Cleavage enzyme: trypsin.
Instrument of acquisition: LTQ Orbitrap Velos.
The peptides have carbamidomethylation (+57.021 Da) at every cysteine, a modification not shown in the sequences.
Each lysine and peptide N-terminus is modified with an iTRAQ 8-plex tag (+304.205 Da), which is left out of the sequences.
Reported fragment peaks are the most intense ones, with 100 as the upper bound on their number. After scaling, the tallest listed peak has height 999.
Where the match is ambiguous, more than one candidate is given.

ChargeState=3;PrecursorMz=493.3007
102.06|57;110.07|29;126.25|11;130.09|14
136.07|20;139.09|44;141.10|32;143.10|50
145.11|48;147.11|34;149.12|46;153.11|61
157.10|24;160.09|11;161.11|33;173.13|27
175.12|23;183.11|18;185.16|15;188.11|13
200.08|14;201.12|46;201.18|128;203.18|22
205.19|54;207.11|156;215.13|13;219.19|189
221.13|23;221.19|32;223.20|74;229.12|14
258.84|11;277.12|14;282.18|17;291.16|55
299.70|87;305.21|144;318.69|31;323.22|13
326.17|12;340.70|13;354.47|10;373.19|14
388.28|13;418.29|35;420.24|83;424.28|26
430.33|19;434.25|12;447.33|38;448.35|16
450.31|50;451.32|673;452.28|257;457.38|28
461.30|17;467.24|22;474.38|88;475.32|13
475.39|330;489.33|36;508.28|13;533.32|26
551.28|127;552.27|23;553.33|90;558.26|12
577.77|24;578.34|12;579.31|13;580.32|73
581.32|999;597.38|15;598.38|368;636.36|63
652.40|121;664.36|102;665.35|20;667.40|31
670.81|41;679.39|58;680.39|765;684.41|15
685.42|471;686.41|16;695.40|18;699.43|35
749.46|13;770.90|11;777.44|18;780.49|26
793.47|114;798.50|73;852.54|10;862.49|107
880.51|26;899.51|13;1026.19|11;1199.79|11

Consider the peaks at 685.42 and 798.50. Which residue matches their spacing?
Peak-to-peak difference 113.08; matches leucine or isoleucine (L/I), residue mass 113.08.

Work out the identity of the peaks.
int LS-CO	173.13
int LS-H2O	183.11
int LS	201.12
int Q[Deamidated]V	229.12
y2++	299.70
a1	424.28
y1	451.32
b1	452.28
a2	553.33
b2	581.32
y2	598.38
a3	652.40
y3-H2O	667.40
b3	680.39
y3	685.42
y4-H2O	780.49
b4	793.47
y4	798.50
b5-H2O	862.49

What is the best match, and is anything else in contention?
{"FQ[Deamidated]VLSFK": 0.99}

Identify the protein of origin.
Photosynthesis system II assembly factor Ycf48/Hcf136-like domain-containing protein (PTTT1_LOCUS40653, A0A8J9SFF9), residues 143 to 149.

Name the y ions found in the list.
y1, y2, y3 and y4.

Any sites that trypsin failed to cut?
Count: 0.

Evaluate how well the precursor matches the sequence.
Using the theoretical m/z of 493.3007, one obtains an error of +0.1 ppm.